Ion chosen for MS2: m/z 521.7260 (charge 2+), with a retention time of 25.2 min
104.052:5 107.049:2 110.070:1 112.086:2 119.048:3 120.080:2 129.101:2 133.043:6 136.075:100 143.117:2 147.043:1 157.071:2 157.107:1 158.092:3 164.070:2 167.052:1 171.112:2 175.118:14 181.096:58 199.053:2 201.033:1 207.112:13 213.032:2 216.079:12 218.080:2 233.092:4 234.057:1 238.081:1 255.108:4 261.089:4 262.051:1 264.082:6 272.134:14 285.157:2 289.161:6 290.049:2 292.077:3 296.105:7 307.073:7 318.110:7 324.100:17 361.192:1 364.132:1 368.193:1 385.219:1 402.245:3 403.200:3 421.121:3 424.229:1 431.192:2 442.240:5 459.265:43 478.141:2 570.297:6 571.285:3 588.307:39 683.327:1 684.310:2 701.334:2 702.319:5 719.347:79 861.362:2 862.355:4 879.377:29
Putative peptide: YC[Carbamidomethyl]MEGINR
Probability: 99%
PTMs: carbamidomethylation on C2 | Molecular formula: C42H67N13O14S2 | Calculated monoisotopic mass: 1041.4372 Da | Intensity explained: 75% | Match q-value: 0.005 | Precursor neutral mass: 1041.437 Da | Cleavage: one end was not made by the enzyme | Residues whose order the peaks leave open: none
Matched peaks: 175.118 is y1 | 289.161 is y2 | 402.245 is y3 | 459.265 is y4 | 588.307 is y5 | 719.347 is y6 | 879.377 is y7 | 324.100 is b2 | 157.107 is y1-H2O | 158.092 is y1-NH3 | 272.134 is y2-NH3 | 385.219 is y3-NH3 | 442.240 is y4-NH3 | 570.297 is y5-H2O | 571.285 is y5-NH3 | 701.334 is y6-H2O | 702.319 is y6-NH3 | 861.362 is y7-H2O | 862.355 is y7-NH3 | 431.192 is y7-H2O++ | 296.105 is a2 | 143.117 is int. GI-CO | 171.112 is int. GI | 261.089 is int. ME | 264.082 is int. C[Carbamidomethyl]M-CO | 285.157 is int. GIN | 292.077 is int. C[Carbamidomethyl]M | 318.110 is int. MEG | 421.121 is int. C[Carbamidomethyl]ME | 478.141 is int. C[Carbamidomethyl]MEG | 104.052 is Imm-M | 112.086 is Imm-R-NH3 | 133.043 is Imm-C(cam) | 136.075 is Imm-Y

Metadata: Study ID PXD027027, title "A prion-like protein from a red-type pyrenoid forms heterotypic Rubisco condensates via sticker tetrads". organism=Phaeodactylum tricornutum CCAP 1055/1. Mid-log cultures (optionally DSP-crosslinked) lysed with glass beads; soluble fraction immunoprecipitated with anti-Rubisco on Protein A resin; SDS elution, concentrated in blocking SDS gel, in-gel digestion; LC-MS/MS on Q Exactive. Sample conditions: strain: CCAP 1055/1; material: cells, soluble lysate fraction; extract: anti-Rubisco co-immunoprecipitation; treatment: DSP crosslinking. Protease: trypsin. Measured on Q Exactive (HCD).